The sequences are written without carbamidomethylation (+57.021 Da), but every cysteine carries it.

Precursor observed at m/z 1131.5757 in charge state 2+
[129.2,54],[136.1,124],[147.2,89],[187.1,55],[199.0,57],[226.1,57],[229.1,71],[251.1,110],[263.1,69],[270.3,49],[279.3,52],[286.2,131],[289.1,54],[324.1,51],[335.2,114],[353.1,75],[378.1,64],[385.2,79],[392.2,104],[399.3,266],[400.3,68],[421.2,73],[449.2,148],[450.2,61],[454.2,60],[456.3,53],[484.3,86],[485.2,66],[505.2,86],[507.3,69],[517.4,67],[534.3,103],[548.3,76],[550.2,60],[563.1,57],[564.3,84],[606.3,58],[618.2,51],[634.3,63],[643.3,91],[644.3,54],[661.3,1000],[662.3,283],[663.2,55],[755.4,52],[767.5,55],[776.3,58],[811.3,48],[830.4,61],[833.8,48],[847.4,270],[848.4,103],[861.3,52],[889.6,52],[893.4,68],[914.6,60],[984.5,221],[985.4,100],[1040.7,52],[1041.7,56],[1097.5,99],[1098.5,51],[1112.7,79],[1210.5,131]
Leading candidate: LGLDYVDLYLIHWPGGDTSK 99%
Monoisotopic mass: 2261.1368 Da; Explained intensity: 55%; Species: Mycolicibacterium smegmatis
Marked peaks:
| m/z | ion |
|---|---|
| 147.2 | y1 +K |
| 335.2 | y3 +TS |
| 507.3 | y5 +GD |
| 564.3 | y6 +G |
| 661.3 | y7 +P |
| 847.4 | y8 +W |
| 984.5 | y9 +H |
| 1097.5 | y10 +I |
| 1210.5 | y11 +L |
| 399.3 | b4 |
| 776.3 | b7 +YVD |
| 889.6 | b8 +L |
| 129.2 | y1-H2O |
| 830.4 | y8-NH3 |
| 534.3 | a5 |
| 643.3 | b6-H2O or y7-H2O |
| 136.1 | Imm-Y |
| 400.3 | b4 13C |
| 662.3 | y7 13C |
| 848.4 | y8 13C |
| 985.4 | y9 13C |
| 1098.5 | y10 13C |

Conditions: Species sampled: Mycolicibacterium smegmatis. The sample: material: whole cells; medium: Middlebrook 7H9; time: mid-exponential phase (OD600 0.8); genotype: nagA deletion mutant. Proteolysis: trypsin. Source instrument: Orbitrap Fusion. Fragment masses are of low resolution, good to about 0.5 m/z.